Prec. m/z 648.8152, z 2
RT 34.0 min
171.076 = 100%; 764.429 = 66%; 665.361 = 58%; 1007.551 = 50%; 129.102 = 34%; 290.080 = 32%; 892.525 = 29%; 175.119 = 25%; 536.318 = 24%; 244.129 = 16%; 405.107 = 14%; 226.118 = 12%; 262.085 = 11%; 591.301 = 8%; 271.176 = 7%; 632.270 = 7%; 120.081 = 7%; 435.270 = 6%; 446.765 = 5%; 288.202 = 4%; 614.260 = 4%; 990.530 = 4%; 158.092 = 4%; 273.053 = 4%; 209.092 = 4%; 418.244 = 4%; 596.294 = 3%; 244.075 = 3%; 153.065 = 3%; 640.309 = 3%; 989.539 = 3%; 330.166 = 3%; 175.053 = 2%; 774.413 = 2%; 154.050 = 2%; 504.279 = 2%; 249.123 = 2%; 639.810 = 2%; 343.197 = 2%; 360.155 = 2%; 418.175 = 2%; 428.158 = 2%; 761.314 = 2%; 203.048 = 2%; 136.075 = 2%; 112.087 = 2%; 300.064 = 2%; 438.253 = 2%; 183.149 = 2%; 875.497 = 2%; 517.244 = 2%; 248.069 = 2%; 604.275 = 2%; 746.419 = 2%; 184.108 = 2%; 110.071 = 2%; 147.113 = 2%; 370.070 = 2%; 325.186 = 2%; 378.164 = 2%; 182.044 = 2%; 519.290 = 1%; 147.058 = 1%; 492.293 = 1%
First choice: (carb)-DMDKVETFLR
Estimated probability: 99%
Close rivals: -
Molecular formula: C55H89N15O19S
Calculated monoisotopic mass: 1295.6180 Da
Precursor mass error: -1.6 ppm
Share of listed intensity explained: 67%
Bonds covered: 8 of 9
Residues the ladder does not order: D1-M2
Peak assignments: 764.429: y6, 665.361: y5, 1007.551: y8, 290.080: b2, 892.525: y7, 175.119: y1, 536.318: y4, 244.129: DK internal, 405.107: b3, 262.085: a2, 271.176: y2-NH3, 632.270: b5, 120.081: F immonium, 435.270: y3, 446.765: y7++, 288.202: y2, 614.260: b5-H2O, 990.530: y8-NH3, 158.092: y1-NH3, 418.244: y3-NH3, 640.309: p-H2O++ M+1, 989.539: y8-H2O, 330.166: VET internal, 504.279: y8++, 249.123: TF internal, 639.810: p-H2O++, 343.197: DKV internal, 360.155: ETF-H2O internal, 761.314: b6, 112.087: R-NH3 immonium, 438.253: y7-NH3++, 875.497: y7-NH3, 604.275: a5, 746.419: y6-H2O, 378.164: ETF internal, 519.290: y4-NH3

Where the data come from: The sample derives from Homo sapiens. Recorded for this sample: clinical group: histologically normal; time: fetal; material: placenta; extract: SDS-PAGE gel protein fractionation; method: gel fractionation, LTQ Orbitrap Velos; fraction: 22. Digestion protease: trypsin. The technique used to fragment the peptides was HCD.